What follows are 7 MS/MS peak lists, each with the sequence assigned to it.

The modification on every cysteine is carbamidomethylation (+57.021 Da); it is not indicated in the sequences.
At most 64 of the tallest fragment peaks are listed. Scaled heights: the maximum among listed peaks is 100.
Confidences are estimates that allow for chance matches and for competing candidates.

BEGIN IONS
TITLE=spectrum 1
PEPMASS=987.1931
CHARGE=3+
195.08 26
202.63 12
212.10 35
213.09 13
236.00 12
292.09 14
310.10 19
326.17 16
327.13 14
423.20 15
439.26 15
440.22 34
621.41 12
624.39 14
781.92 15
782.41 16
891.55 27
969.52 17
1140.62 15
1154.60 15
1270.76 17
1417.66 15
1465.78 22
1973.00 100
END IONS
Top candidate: NPDILVGENDLTALSHLHEPAVLHNLK
Probability correct: 90%
Other candidates: none close
Modified residues: none; Elemental formula: C131H211N37O41; Theoretical neutral mass: 2958.5563 Da; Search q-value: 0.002; Residues whose order the peaks leave open: N1-P2, L5-V6, G7-L14, S15-H16, L17-E19, P20-V22, L23-K27
Labelled peaks: 195.08 = b2-NH3; 212.10 = b2; 213.09 = internal PD; 310.10 = b3-NH3; 326.17 = internal PDI; 327.13 = b3; 423.20 = b4-NH3; 439.26 = internal PDIL; 440.22 = b4; 624.39 = y5; 891.55 = y8; 1140.62 = y10-NH3; 1154.60 = y21²⁺; 1270.76 = y11; 1465.78 = b14

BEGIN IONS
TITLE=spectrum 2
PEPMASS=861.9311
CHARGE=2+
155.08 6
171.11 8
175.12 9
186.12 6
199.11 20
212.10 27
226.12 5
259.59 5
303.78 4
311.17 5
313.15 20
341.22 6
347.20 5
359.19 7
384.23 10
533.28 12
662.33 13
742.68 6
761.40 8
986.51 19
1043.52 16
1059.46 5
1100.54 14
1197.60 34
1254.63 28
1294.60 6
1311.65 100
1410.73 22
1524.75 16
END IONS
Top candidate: TPNVGGPGGPQVEWTAR
Probability correct: 99%
Other candidates: none close
Modified residues: none; Elemental formula: C75H115N23O24; Theoretical neutral mass: 1721.8485 Da; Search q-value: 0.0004; Residues whose order the peaks leave open: T1-P2, P10-Q11, T15-A16
Labelled peaks: 155.08 = internal GP; 171.11 = a2; 175.12 = y1; 199.11 = b2; 212.10 = internal PN; 226.12 = internal PQ; 311.17 = internal PNV; 313.15 = b3; 347.20 = y3; 533.28 = y4; 662.33 = y5; 761.40 = y6; 986.51 = y8; 1043.52 = y9; 1100.54 = y10; 1197.60 = y11; 1254.63 = y12; 1311.65 = y13; 1410.73 = y14; 1524.75 = y15

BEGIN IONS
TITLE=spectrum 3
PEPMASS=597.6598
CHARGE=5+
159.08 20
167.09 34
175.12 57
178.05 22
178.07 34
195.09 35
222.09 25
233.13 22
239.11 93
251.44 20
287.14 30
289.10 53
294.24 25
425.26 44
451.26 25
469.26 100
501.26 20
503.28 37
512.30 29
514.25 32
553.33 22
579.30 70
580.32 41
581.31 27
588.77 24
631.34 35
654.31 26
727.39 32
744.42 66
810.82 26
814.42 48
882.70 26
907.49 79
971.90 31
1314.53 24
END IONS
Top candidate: THTGEKPYQCEECDKCFSQSSHLR
Probability correct: 90%
Other candidates: none close
Modified residues: only the fixed ones; Elemental formula: C122H186N38O44S3; Theoretical neutral mass: 2983.2647 Da; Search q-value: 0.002; Residues whose order the peaks leave open: T1-H2, T3-K6, P7-Q9, C10-C13, D14-F17, Q19-S20, H22-L23
Labelled peaks: 175.12 = y1; 239.11 = b2; 425.26 = y3; 512.30 = y4; 581.31 = y5-H2O; 654.31 = b6; 727.39 = y6; 810.82 = b13²⁺; 814.42 = y7; 971.90 = y15²⁺; 1314.53 = b11-NH3

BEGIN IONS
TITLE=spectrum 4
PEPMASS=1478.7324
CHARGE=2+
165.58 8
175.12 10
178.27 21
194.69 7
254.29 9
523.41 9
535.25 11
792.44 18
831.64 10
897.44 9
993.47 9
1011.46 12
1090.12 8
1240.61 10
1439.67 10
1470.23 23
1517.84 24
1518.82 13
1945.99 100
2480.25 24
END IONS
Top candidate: EVFTPWHNPSEDNVATNLIYQQVVR
Probability correct: 90%
Other candidates: none close
Modified residues: none; Elemental formula: C133H198N36O41; Theoretical neutral mass: 2955.4515 Da; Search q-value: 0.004; Residues whose order the peaks leave open: E1-T4, P5-H7, P9-D12, N13-I19, Y20-V24
Labelled peaks: 175.12 = y1; 792.44 = y6; 897.44 = b7; 993.47 = b8-H2O; 1011.46 = b8; 1240.61 = y21²⁺; 1470.23 = precursor-NH3²⁺; 1517.84 = y13; 1945.99 = y17; 2480.25 = y21

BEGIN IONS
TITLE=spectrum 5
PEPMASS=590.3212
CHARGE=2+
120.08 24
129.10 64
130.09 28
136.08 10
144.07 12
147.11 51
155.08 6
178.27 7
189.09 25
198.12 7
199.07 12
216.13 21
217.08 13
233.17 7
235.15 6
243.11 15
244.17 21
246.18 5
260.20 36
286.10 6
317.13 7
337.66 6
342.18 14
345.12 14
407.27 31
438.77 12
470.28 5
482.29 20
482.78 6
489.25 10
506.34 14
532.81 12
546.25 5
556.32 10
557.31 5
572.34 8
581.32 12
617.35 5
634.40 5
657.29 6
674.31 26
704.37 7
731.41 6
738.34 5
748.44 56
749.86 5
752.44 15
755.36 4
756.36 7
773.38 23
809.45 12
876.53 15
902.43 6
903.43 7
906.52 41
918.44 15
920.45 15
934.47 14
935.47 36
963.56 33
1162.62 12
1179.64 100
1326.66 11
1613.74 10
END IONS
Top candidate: DTSKNQVFLK
Probability correct: 99%
Other candidates: none close
Modified residues: none; Elemental formula: C52H86N14O17; Theoretical neutral mass: 1178.6295 Da; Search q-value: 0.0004; Residues whose order the peaks leave open: none
Labelled peaks: 120.08 = imm(F); 129.10 = y1-H2O; 130.09 = y1-NH3; 147.11 = y1; 189.09 = a2; 198.12 = internal SK-H2O; 199.07 = b2-H2O; 216.13 = internal SK; 217.08 = b2; 243.11 = internal NQ; 260.20 = y2; 286.10 = b3-H2O; 337.66 = b6²⁺; 342.18 = internal NQV; 407.27 = y3; 438.77 = y7²⁺; 482.29 = y8²⁺; 489.25 = internal NQVF; 506.34 = y4; 532.81 = y9²⁺; 546.25 = b5; 581.32 = precursor-H2O²⁺; 634.40 = y5; 657.29 = b6-NH3; 674.31 = b6; 731.41 = y6-NH3; 748.44 = y6; 755.36 = b7-H2O; 756.36 = b7-NH3; 773.38 = b7; 876.53 = y7; 902.43 = b8-H2O; 920.45 = b8; 963.56 = y8; 1179.64 = precursor

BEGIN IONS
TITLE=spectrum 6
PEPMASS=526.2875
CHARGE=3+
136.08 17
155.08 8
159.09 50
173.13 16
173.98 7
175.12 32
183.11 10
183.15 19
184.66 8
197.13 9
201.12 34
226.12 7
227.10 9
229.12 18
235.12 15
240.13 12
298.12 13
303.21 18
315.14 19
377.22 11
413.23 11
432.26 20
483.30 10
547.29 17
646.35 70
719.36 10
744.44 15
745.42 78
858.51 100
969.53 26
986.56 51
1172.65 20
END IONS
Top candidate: LSGFWQLVVDEKR
Probability correct: 99%
Other candidates: none close
Modified residues: none; Elemental formula: C73H113N19O20; Theoretical neutral mass: 1575.8409 Da; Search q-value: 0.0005; Residues whose order the peaks leave open: L1-S2, G3-F4
Labelled peaks: 159.09 = imm(W); 173.13 = a2; 175.12 = y1; 183.11 = b2-H2O; 201.12 = b2; 240.13 = b3-H2O; 303.21 = y2; 315.14 = internal WQ; 432.26 = y3; 547.29 = y4; 646.35 = y5; 745.42 = y6; 858.51 = y7; 969.53 = y8-NH3; 986.56 = y8; 1172.65 = y9

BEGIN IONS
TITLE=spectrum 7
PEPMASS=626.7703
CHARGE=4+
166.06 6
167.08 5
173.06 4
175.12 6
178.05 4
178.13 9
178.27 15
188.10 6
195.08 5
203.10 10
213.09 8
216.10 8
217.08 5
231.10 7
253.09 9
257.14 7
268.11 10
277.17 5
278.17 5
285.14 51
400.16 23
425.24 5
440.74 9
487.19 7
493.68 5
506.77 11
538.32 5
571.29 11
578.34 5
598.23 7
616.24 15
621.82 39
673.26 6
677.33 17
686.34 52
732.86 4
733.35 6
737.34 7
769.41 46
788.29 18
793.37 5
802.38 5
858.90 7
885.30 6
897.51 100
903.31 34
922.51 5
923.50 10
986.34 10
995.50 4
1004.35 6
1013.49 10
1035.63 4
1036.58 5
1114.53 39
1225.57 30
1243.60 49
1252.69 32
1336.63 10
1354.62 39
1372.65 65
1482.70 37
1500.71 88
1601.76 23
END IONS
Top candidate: FHDSEGDDTEETEDYRQFRK
Probability correct: 99%
Other candidates: none close
Modified residues: none; Elemental formula: C105H150N30O42; Theoretical neutral mass: 2503.0524 Da; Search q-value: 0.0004; Residues whose order the peaks leave open: F1-H2, Y15-R16, Q17-K20
Labelled peaks: 173.06 = internal GD; 203.10 = internal TE-CO; 213.09 = internal TE-H2O; 217.08 = internal SE; 231.10 = internal TE; 253.09 = internal HD; 257.14 = a2; 285.14 = b2; 400.16 = b3; 440.74 = y6-NH3²⁺; 487.19 = b4; 493.68 = b9-H2O²⁺; 506.77 = y7²⁺; 571.29 = y8²⁺; 578.34 = y4; 598.23 = b5-H2O; 616.24 = b5; 621.82 = y9²⁺; 673.26 = b6; 677.33 = y10-H2O²⁺; 686.34 = y10²⁺; 788.29 = b7; 858.90 = y13²⁺; 885.30 = b8-H2O; 897.51 = y6; 903.31 = b8; 986.34 = b9-H2O; 1482.70 = y11-H2O; 1500.71 = y11; 1601.76 = y12

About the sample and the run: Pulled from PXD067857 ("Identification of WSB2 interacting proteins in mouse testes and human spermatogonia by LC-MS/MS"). Species listed for the study: Homo sapiens and Mus musculus. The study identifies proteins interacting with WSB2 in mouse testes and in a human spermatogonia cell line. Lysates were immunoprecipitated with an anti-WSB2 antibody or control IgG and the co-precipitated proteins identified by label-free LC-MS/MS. The protein sample was treated with trypsin for digestion. The spectra were recorded on Orbitrap Fusion Lumos. Peaks come from MaxQuant's processed lists, in which most multiply charged fragments are given as 1+.